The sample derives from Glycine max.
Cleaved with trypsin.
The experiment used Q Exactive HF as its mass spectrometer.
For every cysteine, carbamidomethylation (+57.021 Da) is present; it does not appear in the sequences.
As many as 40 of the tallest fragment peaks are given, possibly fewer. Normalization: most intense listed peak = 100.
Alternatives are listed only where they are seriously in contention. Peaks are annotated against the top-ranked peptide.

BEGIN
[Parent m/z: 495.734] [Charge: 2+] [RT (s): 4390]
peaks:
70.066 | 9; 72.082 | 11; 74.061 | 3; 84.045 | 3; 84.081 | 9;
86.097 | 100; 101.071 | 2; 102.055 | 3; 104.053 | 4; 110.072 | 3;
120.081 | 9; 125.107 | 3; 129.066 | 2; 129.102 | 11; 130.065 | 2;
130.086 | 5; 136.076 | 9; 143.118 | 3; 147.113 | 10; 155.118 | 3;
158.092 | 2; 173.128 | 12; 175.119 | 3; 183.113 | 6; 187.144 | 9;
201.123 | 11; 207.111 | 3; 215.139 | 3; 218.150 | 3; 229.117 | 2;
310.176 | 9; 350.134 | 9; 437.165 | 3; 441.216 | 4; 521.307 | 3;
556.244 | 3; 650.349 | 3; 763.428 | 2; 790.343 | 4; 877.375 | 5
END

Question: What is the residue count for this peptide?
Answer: It has 8 residues.

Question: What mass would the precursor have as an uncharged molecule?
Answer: Mass (neutral) 989.453 Da, computed as (m/z − 1.00728) × 2.

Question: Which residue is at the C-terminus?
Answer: Residue: lysine (K).

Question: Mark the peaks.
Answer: 147.113 [y1 +K] | 310.176 [y2 +Y] | 441.216 [y3 +M] | 556.244 [y4 +D] | 790.343 [y6 +SF] | 877.375 [y7 +S] | 201.123 [b2 +LS] | 129.102 [y1-H2O] | 130.086 [y1-NH3] | 183.113 [b2-H2O] | 173.128 [a2] | 350.134 [internal SFD] | 437.165 [internal SSFD] | 84.081 [immonium K-NH3] | 86.097 [immonium L/I] | 104.053 [immonium M] | 120.081 [immonium F] | 136.076 [immonium Y]

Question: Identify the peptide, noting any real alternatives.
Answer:
1. LSSFDMYK | almost certain, 99%

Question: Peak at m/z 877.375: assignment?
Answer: The annotation at m/z 877.375 is y7, which stands for the last 7 residues (SSFDMYK), charge 1+.